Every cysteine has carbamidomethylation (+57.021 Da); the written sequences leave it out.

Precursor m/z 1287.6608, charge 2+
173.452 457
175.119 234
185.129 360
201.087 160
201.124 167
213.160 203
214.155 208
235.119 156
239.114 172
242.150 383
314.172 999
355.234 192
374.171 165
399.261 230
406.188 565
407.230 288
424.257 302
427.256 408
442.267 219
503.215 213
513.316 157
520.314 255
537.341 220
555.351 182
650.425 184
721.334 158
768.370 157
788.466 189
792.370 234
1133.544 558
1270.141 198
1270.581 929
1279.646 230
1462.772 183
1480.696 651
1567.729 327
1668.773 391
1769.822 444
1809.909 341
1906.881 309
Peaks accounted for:
  175.119 y1 +R
  406.188 y3 +CA
  721.334 y6 +SLD
  792.370 y7 +A
  1133.544 y10 +PLM
  1480.696 y13 +PSY
  1567.729 y14 +S
  1668.773 y15 +T
  1769.822 y16 +T
  1906.881 y17 +H
  242.150 b2 +QI
  355.234 b3 +L
  442.267 b4 +S
  555.351 b5 +L
  424.257 b4-H2O
  537.341 b5-H2O
  650.425 b6-H2O
  788.466 b7-NH3
  214.155 a2
  201.124 int. LS
  239.114 int. HT
Proposed sequence: QILSLLHTTSPSYPLMASLDCAR (99%)
Modified residues: only the fixed ones
Chemical formula: C112H184N30O35S2
Calculated monoisotopic mass: 2573.2982 Da
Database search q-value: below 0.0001
Species: Fusobacterium nucleatum
Neutral mass: 2573.307 Da
Stretches of unproven order: Q1-I2, P11-Y13, P14-M16, S18-D20, C21-A22

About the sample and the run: The biological source of the sample is Fusobacterium nucleatum subsp. nucleatum ATCC 23726. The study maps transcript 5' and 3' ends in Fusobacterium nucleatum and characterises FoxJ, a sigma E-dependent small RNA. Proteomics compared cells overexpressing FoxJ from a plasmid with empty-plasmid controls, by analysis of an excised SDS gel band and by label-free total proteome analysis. The sample: strain: ATCC 23726; material: cells; genome: NZ_CP028109.1. Proteolysis was carried out with trypsin. Measured on Orbitrap Fusion (HCD).